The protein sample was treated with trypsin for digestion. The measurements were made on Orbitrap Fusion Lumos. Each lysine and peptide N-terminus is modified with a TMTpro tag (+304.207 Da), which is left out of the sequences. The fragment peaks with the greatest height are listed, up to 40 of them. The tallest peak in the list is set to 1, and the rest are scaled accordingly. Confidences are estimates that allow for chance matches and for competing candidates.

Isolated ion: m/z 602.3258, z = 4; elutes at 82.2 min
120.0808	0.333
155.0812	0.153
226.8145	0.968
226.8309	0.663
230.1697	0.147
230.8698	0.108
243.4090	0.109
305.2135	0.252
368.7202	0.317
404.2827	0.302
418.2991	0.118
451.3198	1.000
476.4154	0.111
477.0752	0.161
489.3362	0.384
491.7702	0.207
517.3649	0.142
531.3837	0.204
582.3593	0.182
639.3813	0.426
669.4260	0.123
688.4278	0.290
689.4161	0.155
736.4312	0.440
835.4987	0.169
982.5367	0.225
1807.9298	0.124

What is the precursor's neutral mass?
2405.274 Da, the result of (m/z minus 1.00728) times 4.

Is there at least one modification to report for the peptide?
Yes - oxidation on M6.

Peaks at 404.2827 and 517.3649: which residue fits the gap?
The residue matching the gap of 113.0822 is leucine or isoleucine (L/I), residue mass 113.0841.

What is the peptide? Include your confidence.
VINGFM(ox)IQGGGFEPGMK
Estimated confidence: near certain
Other contenders: none close

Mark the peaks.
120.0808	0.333 imm F
155.0812	0.153 int(PG)
226.8145	0.968 unassigned
226.8309	0.663 unassigned
230.1697	0.147 unassigned
230.8698	0.108 unassigned
243.4090	0.109 unassigned
305.2135	0.252 intact tag
368.7202	0.317 y4(2+)
404.2827	0.302 b1
418.2991	0.118 unassigned
451.3198	1.000 y1
476.4154	0.111 unassigned
477.0752	0.161 unassigned
489.3362	0.384 unassigned
491.7702	0.207 unassigned
517.3649	0.142 b2
531.3837	0.204 unassigned
582.3593	0.182 y2
639.3813	0.426 y3
669.4260	0.123 unassigned
688.4278	0.290 b4
689.4161	0.155 unassigned
736.4312	0.440 y4
835.4987	0.169 b5
982.5367	0.225 b6
1807.9298	0.124 unassigned

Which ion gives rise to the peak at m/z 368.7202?
The peak at m/z 368.7202 belongs to y4(2+), i.e. the last 4 residues (PGMK), charge 2+.